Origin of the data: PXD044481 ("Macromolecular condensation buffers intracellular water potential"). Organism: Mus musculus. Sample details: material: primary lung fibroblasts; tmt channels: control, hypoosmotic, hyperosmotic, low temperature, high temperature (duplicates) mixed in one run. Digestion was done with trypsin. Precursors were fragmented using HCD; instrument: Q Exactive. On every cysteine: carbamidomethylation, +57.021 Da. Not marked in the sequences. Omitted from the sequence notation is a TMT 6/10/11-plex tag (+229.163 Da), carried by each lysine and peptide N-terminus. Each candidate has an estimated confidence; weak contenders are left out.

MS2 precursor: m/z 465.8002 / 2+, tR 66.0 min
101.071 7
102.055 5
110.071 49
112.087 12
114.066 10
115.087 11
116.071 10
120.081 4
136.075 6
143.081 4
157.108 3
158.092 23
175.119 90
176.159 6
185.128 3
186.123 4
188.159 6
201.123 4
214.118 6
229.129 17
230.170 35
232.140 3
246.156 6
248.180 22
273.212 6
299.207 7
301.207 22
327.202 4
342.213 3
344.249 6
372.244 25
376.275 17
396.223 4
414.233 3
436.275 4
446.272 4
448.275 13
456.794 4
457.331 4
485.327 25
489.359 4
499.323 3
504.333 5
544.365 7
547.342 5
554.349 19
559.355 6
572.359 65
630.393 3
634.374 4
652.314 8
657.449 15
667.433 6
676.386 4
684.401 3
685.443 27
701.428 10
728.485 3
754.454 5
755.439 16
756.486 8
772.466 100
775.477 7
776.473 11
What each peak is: 175.119 y1; 246.156 y2; 559.355 y5; 630.393 y6; 301.207 b1; 372.244 b2; 572.359 b4; 685.443 b5; 756.486 b6; 157.108 y1-H2O; 158.092 y1-NH3; 229.129 y2-NH3; 342.213 y3-NH3; 554.349 b4-H2O; 667.433 b5-H2O; 273.212 a1; 344.249 a2; 544.365 a4; 657.449 a5; 728.485 a6; 456.794 precursor-H2O++; 112.087 immonium R-NH3; 230.170 whole tag
Top hit: AAVTLAR
Match confidence: very likely
Chemical formula: C38[13C]4H76N11[15N]O11 | Calculated mass: 929.5861 Da | Mass error: -0.3 ppm | Matched intensity: 49% | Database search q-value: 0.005 | Neutral mass: 929.586 Da